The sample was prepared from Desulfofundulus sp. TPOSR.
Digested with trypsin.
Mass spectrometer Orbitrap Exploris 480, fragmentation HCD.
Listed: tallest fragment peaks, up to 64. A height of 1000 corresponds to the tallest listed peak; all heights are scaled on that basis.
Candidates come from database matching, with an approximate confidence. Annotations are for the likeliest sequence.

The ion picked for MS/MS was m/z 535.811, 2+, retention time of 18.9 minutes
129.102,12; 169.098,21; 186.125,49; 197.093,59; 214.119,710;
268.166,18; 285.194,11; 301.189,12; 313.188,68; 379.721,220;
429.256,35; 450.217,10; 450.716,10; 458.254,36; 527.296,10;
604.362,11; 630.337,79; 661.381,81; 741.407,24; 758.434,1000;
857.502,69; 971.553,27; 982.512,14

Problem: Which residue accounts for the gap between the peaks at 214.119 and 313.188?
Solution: The distance between the peaks is 99.069, which fits the residue mass of valine (V), 99.068.

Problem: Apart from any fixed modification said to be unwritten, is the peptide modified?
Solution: No.

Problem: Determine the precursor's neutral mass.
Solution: 1069.607 Da, which is the difference m/z − 1.00728 multiplied by 2.

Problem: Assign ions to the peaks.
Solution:
  129.102 y_1-H2O
  186.125 a_2
  197.093 b_2-NH3
  214.119 b_2
  285.194 a_3
  301.189 y_3
  313.188 b_3
  379.721 y_7++
  429.256 y_8++
  458.254 internal PGFR
  527.296 prec-NH3++
  604.362 y_5
  661.381 y_6
  741.407 y_7-NH3
  758.434 y_7
  857.502 y_8
  971.553 y_9

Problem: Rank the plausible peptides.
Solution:
  VNVPGFRPGK: 0.99